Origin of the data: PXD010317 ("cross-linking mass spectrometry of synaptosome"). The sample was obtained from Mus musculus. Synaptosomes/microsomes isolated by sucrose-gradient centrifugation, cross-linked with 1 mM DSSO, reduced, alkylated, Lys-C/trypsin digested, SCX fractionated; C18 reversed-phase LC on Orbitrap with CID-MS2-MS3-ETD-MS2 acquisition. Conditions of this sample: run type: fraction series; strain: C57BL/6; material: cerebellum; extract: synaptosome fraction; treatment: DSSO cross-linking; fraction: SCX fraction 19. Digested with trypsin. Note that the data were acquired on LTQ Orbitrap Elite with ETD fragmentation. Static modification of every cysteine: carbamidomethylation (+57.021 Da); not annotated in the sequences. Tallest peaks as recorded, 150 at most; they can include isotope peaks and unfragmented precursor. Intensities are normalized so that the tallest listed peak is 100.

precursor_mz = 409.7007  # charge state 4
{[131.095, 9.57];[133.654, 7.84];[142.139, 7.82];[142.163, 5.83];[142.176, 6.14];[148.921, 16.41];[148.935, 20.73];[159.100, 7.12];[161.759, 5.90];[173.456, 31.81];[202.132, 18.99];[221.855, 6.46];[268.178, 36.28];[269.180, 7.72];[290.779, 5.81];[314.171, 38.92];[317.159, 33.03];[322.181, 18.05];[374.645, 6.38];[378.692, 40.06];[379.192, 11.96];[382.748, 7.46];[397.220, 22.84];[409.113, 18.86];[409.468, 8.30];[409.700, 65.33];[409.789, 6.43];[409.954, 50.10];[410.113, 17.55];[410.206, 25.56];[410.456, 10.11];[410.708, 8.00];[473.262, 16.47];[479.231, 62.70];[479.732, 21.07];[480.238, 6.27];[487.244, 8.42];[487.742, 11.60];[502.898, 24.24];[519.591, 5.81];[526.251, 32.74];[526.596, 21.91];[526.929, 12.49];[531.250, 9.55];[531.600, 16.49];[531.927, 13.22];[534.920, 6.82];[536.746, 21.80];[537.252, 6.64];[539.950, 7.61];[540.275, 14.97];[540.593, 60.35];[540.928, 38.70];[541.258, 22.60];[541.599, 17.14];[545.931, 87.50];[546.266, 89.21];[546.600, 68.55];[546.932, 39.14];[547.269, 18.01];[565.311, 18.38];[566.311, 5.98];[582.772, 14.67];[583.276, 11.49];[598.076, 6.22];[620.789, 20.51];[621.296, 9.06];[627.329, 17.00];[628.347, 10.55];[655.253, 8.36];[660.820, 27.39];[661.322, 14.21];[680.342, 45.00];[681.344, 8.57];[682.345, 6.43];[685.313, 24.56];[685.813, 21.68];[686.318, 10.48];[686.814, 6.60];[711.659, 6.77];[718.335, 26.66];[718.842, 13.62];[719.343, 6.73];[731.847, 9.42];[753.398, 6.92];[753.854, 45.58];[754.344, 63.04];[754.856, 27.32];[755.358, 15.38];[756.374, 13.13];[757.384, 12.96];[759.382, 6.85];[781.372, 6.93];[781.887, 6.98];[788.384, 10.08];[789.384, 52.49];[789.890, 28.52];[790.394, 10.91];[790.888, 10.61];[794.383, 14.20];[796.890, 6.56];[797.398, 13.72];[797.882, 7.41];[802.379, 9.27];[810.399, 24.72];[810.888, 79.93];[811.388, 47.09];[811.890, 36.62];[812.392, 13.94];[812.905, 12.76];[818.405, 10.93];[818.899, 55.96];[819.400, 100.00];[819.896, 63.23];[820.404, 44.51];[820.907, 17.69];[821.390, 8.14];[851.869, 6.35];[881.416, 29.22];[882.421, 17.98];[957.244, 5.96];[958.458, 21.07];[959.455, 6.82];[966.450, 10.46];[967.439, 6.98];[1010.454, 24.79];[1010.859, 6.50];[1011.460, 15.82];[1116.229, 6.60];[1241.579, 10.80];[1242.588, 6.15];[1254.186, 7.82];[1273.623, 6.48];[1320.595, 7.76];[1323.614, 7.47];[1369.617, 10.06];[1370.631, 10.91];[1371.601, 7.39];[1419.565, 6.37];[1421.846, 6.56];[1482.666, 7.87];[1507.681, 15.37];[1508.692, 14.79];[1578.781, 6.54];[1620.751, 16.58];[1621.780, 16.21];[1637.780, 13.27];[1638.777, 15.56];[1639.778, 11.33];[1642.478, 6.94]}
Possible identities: {"LHEAPDNSEGPRDAK": 0.99}
Modifications: none
Molecular formula: C67H106N22O26
Theoretical neutral mass: 1634.7649 Da
Mass error: +5.4 ppm
Share of listed intensity explained: 46%
Bonds covered: 10 of 14
Protein's organism: Mus musculus
Observed mass: 1634.774 Da
Interpreted peaks: {"131.10": "z1", "202.13": "z2", "317.16": "z3", "473.26": "z4", "627.33": "z6", "314.17": "z6^2", "756.37": "z7", "378.69": "z7^2", "479.23": "z9^2", "620.79": "z12^2", "1369.62": "z13", "685.31": "z13^2", "268.18": "c2", "397.22": "c3", "565.31": "c5", "680.34": "c6", "881.42": "c8", "1010.45": "c9", "582.77": "c11^2", "660.82": "c12^2", "718.34": "c13^2", "753.85": "c14^2", "502.90": "c14^3", "628.35": "z6+1", "757.38": "z7+1", "958.46": "z9+1", "1241.58": "z12+1", "1370.63": "z13+1", "1507.68": "z14+1", "409.70": "precursor^4", "545.93": "precursor^3", "269.18": "c2 13C", "379.19": "z7^2 13C", "409.95": "precursor^4 13C", "410.21": "precursor^4 13C2", "410.46": "precursor^4 13C3", "479.73": "z9^2 13C", "480.24": "z9^2 13C2", "546.27": "precursor^3 13C", "546.60": "precursor^3 13C2", "546.93": "precursor^3 13C3", "566.31": "c5 13C", "583.28": "c11^2 13C", "621.30": "z12^2 13C", "661.32": "c12^2 13C", "681.34": "c6 13C", "682.35": "c6 13C2", "685.81": "z13^2 13C", "686.32": "z13^2 13C2", "686.81": "z13^2 13C3", "718.84": "c13^2 13C", "719.34": "c13^2 13C2", "882.42": "c8 13C", "959.46": "z9+1 13C", "1011.46": "c9 13C", "1242.59": "z12+1 13C", "1508.69": "z14+1 13C"}